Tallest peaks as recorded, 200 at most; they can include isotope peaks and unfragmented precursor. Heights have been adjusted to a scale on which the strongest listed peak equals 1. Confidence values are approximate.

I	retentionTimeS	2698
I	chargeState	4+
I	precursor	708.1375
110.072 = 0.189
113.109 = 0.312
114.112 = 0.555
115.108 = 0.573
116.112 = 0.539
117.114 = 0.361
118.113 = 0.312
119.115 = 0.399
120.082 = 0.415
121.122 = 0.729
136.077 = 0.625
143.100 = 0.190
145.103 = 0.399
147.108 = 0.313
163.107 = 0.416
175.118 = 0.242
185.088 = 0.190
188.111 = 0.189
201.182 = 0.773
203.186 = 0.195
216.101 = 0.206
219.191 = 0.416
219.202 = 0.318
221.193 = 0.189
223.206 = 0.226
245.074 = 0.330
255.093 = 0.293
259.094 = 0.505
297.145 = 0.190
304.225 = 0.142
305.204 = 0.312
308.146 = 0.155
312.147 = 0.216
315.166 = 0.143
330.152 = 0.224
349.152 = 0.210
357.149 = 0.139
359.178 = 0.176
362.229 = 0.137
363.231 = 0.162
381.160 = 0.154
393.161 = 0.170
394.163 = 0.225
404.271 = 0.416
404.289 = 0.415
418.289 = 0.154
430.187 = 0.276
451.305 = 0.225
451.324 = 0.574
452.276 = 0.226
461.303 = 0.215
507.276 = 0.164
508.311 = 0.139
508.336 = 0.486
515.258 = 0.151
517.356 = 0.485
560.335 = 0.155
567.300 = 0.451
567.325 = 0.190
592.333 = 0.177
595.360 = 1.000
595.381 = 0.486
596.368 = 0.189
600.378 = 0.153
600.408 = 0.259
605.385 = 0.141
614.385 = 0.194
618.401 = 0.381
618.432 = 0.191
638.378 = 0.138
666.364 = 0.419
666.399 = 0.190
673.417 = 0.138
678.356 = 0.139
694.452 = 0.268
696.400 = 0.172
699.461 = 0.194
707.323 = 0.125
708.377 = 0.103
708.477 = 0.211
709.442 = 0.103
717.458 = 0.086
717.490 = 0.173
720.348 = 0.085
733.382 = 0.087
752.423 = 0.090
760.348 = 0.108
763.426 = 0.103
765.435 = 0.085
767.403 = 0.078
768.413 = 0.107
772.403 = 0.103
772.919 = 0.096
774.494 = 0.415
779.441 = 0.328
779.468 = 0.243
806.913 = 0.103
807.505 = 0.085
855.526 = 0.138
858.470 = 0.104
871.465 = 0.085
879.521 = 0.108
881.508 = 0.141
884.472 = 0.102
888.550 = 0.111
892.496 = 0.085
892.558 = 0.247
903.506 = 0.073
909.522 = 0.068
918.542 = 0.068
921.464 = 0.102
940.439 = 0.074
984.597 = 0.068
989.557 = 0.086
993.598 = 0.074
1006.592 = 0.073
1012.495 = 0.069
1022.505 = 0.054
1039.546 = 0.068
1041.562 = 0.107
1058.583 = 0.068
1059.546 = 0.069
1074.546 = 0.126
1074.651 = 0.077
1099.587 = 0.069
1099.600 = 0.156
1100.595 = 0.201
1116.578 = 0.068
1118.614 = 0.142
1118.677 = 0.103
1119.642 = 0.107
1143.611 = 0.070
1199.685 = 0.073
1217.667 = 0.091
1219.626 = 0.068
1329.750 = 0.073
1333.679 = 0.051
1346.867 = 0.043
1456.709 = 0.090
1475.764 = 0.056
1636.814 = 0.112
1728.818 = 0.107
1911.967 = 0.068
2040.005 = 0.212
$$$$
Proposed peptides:
#1 [iTRAQ8plex]-VITVGNTEVEQSLYGQLVSGK[iTRAQ8plex] [very high, 99%]
Mods: an iTRAQ 8-plex tag on the N-terminus and an iTRAQ 8-plex tag on K21
Monoisotopic mass: 2828.5745 Da
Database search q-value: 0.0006
From protein: CBBY-like protein (Ahy_B04g069794, A0A444ZDM5)
Protein's organism: Arachis hypogaea
Measured neutral mass: 2828.521 Da
Order not fixed by the main ion series: T7-E8, V9-Q16
Annotated peaks: [(113.109, "reporter ion"), (114.112, "reporter ion"), (115.108, "reporter ion"), (116.112, "reporter ion"), (117.114, "reporter ion"), (118.113, "reporter ion"), (119.115, "reporter ion"), (121.122, "reporter ion"), (136.077, "imm. Y"), (349.152, "internal-YGQ"), (404.271, "y5(2+)"), (404.289, "b1"), (451.324, "y1"), (508.336, "y2"), (517.356, "b2"), (595.381, "y3"), (600.408, "b3-H2O"), (618.401, "b3"), (694.452, "y4"), (699.461, "b4-H2O"), (717.490, "b4"), (774.494, "b5"), (888.550, "b6"), (1118.614, "b8"), (1199.685, "b9-H2O"), (1329.750, "b10-NH3")]

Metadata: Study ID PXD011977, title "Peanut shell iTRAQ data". The sample under study is from Arachis hypogaea. Conditions of this sample: run type: fraction series; material: shell; extract: high-pH reversed-phase peptide fraction; itraq channels: mixed treatment conditions. Proteolysis was carried out with trypsin. The experiment used TripleTOF 5600 as its mass spectrometer.